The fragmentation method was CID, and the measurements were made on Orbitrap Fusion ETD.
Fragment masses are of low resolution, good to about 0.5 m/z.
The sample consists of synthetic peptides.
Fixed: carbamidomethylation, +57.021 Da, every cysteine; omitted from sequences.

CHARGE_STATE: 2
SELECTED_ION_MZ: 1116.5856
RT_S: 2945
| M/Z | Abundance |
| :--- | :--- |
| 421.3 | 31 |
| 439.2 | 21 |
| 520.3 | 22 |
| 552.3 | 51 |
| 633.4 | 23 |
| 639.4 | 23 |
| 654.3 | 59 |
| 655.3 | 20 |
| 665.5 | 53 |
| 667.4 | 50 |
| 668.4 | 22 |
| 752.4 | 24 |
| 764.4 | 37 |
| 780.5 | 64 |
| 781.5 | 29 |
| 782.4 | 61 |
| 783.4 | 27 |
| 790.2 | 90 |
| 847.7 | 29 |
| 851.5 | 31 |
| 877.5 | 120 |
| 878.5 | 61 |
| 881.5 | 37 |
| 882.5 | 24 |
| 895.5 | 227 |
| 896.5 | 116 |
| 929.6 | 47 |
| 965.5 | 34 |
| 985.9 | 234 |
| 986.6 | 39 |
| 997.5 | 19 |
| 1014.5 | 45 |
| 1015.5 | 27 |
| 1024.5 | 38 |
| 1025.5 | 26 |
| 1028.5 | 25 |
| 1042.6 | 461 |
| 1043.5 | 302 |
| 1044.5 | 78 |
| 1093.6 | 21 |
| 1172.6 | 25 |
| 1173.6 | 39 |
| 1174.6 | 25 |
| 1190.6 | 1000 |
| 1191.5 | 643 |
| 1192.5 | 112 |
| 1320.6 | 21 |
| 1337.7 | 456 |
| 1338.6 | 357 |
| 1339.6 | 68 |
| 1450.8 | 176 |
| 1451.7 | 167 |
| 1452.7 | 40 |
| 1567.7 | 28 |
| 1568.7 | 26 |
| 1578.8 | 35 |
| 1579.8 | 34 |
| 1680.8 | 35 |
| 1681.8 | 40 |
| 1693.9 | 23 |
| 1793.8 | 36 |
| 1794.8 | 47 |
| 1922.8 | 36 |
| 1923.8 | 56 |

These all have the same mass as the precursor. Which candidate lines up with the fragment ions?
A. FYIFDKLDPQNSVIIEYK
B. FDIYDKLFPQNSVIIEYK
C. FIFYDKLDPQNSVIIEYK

B, peptide FDIYDKLFPQNSVIIEYK. Ion types: b and y; matched: 14 for A, 23 for B and 15 for C.

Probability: 99%
Fragment matches: 439.2 y3 +EYK, 552.3 y4 +I, 665.5 y5 +I, 851.5 y7 +SV, 965.5 y8 +N, 1093.6 y9 +Q, 1190.6 y10 +P, 1337.7 y11 +F, 1450.8 y12 +L, 1578.8 y13 +K, 790.2 y13(2+), 1693.9 y14 +D, 847.7 y14(2+), 985.9 y16(2+) +IY, 654.3 b5, 782.4 b6 +K, 895.5 b7 +L, 1042.6 b8 +F, 1567.7 b13, 1680.8 b14 +I, 421.3 y3-18, 1172.6 y10-18, 1173.6 y10-17, 1320.6 y11-17, 877.5 b7-18, 1024.5 b8-18, 1014.5 a8, 655.3 b5+i, 783.4 b6+i, 896.5 b7+i, 1043.5 b8+i, 1174.6 y10-17+i, 1191.5 y10+i, 1338.6 y11+i, 1451.7 y12+i, 1568.7 b13+i, 1579.8 y13+i, 1681.8 b14+i